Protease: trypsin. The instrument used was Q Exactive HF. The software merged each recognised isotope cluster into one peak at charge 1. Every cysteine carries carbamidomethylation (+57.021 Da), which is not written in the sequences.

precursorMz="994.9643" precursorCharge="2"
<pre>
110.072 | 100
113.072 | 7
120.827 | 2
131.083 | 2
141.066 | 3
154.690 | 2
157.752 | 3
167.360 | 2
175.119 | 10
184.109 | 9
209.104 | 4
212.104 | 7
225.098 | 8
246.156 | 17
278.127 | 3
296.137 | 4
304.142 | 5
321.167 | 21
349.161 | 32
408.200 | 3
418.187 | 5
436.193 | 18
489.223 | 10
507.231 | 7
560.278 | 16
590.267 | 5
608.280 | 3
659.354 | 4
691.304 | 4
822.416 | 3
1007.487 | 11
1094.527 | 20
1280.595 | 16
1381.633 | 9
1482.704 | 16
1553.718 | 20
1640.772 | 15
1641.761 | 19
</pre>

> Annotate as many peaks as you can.
y1 (175.119); y2 (246.156); y6 (560.278); y7 (659.354); y8 (822.416); y10 (1007.487); y11 (1094.527); y12 (1280.595); y13 (1381.633); y14 (1482.704); y15 (1553.718); y16 (1640.772); b1 (141.066); b2 (212.104); b3 (349.161); b4 (436.193); b5 (507.231); b6 (608.280); b4-H2O (418.187); b5-H2O (489.223); b6-H2O (590.267); a1 (113.072); a2 (184.109); a3 (321.167); a4 (408.200); internal AH (209.104); internal HS (225.098); internal AHS-H2O (278.127); internal AHS (296.137); immonium H (110.072)

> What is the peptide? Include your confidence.
(+26)-NAHSATTWSGQYVGGAEAR (prob. 0.90)

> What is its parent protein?
Streptavidin (P22629, Streptomyces avidinii), residues 109 to 127.

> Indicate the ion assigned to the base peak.
The identity of the m/z 110.072 peak is immonium H: the immonium ion of histidine.